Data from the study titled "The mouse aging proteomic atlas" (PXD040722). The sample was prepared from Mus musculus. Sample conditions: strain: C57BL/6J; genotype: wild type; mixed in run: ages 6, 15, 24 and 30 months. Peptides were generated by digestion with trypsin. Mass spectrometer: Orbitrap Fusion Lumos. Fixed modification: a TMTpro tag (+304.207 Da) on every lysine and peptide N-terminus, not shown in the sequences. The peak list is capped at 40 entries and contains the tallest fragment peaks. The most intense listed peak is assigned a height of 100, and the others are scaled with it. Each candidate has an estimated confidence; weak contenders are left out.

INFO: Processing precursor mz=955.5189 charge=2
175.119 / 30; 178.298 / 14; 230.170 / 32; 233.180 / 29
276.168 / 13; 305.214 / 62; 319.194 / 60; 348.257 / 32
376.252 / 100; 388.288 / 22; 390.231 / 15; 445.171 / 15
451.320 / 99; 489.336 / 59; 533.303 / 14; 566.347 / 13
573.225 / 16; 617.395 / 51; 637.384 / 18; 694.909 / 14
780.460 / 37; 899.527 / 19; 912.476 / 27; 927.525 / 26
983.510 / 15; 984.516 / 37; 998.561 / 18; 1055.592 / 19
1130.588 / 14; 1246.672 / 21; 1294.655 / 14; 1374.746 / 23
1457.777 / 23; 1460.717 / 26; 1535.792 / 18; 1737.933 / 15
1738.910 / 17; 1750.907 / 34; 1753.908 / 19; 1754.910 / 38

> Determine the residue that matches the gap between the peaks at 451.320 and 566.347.
They sit 115.027 apart, and that matches aspartate (D) (residue mass 115.027).

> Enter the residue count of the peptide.
Residue count: 11.

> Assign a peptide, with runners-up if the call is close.
ALQYFAGW[Dioxidation]ADK (very likely, 90%)

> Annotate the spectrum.
tag ion 305.214, a1 348.257, b1 376.252, y1 451.320, b2 489.336, y2 566.347, b3 617.395, y3 637.384, b4 780.460, a5 899.527, y5 912.476, b5 927.525, y6 983.510, b6 998.561, b7 1055.592, y7 1130.588

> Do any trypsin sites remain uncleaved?
None.

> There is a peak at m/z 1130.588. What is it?
The peak at m/z 1130.588 belongs to y7, i.e. the last 7 residues (FAGWADK), charge 1+.